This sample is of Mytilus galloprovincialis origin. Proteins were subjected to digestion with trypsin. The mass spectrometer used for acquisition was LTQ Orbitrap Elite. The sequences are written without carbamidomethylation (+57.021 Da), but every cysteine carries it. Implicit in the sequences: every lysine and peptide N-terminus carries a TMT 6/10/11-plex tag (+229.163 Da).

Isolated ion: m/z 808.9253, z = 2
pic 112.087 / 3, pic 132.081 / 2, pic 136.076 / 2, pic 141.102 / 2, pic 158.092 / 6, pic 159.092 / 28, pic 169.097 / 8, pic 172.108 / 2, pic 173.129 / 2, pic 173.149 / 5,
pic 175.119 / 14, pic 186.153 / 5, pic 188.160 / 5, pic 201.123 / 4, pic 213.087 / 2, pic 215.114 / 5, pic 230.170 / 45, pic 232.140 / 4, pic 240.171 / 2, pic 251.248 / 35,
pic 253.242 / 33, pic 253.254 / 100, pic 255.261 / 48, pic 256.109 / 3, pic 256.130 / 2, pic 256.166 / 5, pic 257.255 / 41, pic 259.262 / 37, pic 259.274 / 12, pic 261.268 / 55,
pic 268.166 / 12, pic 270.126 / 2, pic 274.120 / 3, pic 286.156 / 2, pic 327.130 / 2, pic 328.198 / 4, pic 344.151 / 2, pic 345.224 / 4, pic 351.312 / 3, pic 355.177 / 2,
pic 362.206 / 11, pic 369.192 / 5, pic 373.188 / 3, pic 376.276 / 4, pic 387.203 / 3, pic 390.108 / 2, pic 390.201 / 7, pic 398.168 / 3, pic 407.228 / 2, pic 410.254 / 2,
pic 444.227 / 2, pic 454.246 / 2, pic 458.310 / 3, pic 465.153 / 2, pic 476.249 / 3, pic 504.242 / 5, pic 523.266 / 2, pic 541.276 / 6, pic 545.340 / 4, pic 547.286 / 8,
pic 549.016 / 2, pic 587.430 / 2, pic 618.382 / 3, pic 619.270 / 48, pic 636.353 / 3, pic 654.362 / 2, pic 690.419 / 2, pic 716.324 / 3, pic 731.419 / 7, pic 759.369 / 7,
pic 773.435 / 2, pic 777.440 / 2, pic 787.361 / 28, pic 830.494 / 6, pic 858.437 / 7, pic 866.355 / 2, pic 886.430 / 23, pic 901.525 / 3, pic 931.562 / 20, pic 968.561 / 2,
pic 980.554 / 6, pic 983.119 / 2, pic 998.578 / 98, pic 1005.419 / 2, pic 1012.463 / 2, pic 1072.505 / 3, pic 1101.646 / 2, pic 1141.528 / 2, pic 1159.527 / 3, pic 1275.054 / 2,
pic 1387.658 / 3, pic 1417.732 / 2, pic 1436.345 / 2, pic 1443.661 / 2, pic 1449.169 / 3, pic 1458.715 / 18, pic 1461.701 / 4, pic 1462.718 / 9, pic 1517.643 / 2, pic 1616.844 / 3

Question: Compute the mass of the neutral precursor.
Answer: 1615.836 Da, the result of (m/z minus 1.00728) times 2.

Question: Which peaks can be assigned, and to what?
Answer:
998.578  y9
619.270  b3
230.170  tag ion
159.092  imm W
787.361  b5
886.430  b6
175.119  y1
268.166  int(PAV)
362.206  a1
390.201  b1
858.437  a6
759.369  a5
731.419  y6
541.276  int(PAVWS)
158.092  y1-17
830.494  y7
369.192  int(WSL-18)
504.242  b2
215.114  y2-17
232.140  y2
345.224  y3
328.198  y3-17
545.340  y5
901.525  y8
1616.844  precursor
387.203  int(WSL)
458.310  y4
373.188  int(VWS)
112.087  imm R-17
476.249  a2
1072.505  b7
716.324  b4
398.168  int(NDPA)
454.246  int(PAVW)
654.362  int(PAVWSL)
1141.528  b8-18
444.227  int(AVWS)
327.130  int(NDP)
355.177  int(VWS-18)

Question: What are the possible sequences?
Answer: CNDPAVWSLLGR
Certainty: 0.99
Alternative assignments: nothing close

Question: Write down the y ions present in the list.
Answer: y1, y2, y3, y4, y5, y6, y7, y8 and y9.